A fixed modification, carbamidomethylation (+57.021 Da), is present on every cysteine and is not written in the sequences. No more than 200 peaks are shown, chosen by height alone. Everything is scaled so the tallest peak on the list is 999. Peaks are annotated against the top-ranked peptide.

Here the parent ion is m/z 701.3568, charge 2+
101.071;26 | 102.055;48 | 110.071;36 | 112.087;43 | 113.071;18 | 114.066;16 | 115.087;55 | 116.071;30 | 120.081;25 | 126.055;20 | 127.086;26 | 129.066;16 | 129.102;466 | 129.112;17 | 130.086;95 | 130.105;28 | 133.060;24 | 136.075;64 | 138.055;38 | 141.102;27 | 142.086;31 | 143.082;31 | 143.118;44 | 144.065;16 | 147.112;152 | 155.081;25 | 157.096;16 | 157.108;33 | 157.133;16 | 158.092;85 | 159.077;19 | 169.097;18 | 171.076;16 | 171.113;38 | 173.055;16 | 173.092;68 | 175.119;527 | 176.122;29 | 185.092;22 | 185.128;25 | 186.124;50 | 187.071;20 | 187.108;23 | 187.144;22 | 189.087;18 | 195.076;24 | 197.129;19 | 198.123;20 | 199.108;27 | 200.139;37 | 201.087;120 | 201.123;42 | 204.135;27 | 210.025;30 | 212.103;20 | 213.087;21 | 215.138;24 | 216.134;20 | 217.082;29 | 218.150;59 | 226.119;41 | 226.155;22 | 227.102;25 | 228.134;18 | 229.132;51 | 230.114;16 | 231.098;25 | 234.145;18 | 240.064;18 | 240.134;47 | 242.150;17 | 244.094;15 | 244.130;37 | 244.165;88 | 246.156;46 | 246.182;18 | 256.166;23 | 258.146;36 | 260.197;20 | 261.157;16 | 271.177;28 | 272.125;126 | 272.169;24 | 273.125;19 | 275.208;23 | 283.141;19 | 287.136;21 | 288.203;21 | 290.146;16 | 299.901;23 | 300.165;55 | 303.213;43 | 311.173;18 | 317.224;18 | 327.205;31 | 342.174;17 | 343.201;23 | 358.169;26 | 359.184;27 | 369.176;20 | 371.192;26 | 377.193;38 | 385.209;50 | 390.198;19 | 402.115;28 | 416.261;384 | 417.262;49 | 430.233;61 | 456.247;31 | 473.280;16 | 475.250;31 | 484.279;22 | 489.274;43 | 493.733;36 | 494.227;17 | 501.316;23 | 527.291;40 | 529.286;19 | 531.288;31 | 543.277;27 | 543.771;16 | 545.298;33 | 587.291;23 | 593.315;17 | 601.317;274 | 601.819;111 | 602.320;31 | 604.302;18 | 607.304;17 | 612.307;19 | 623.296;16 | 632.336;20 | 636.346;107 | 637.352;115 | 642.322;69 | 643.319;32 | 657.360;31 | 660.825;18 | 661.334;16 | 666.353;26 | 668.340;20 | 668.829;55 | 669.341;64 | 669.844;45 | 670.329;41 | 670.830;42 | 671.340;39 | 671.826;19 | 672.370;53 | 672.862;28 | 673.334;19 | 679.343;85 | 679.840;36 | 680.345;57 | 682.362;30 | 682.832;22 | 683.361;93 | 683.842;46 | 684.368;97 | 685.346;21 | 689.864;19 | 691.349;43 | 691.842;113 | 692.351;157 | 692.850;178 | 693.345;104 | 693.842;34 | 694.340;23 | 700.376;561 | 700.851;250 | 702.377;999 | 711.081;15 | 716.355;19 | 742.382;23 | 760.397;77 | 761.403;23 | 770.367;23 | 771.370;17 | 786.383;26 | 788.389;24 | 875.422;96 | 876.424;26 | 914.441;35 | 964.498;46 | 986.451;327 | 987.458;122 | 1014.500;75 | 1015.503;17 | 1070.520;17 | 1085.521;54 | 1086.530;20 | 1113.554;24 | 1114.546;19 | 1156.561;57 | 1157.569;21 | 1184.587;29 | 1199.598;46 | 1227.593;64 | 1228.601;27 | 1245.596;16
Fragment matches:
175.119	y1
246.156	y2
416.261	y4
545.298	y5
632.336	y6
760.397	y7
385.209	b4
456.247	b5
642.322	b7
770.367	b8
986.451	b10
1085.521	b11
1156.561	b12
1227.593	b13
157.108	y1-18
158.092	y1-17
229.132	y2-17
300.165	y3-17
527.291	y5-18
742.382	y7-18
1199.598	a13
692.351	prec-18^2+
692.850	prec-17^2+
242.150	internal VAA
244.094	internal DGA
272.125	internal VDG
371.192	internal EVAA
101.071	imm(Q)
102.055	imm(E)
112.087	imm(R-17)
129.112	imm(R)
176.122	y1 isotope
273.125	internal VDG isotope
417.262	y4 isotope
761.403	y7 isotope
771.370	b8 isotope
987.458	b10 isotope
1086.530	b11 isotope
1157.569	b12 isotope
1228.601	b13 isotope
ID: IVDGAGEQSEVAAR 75%
Observed mass: 1400.699 Da

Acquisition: Proteins were proteolysed with trypsin. These spectra were measured on Q Exactive HF.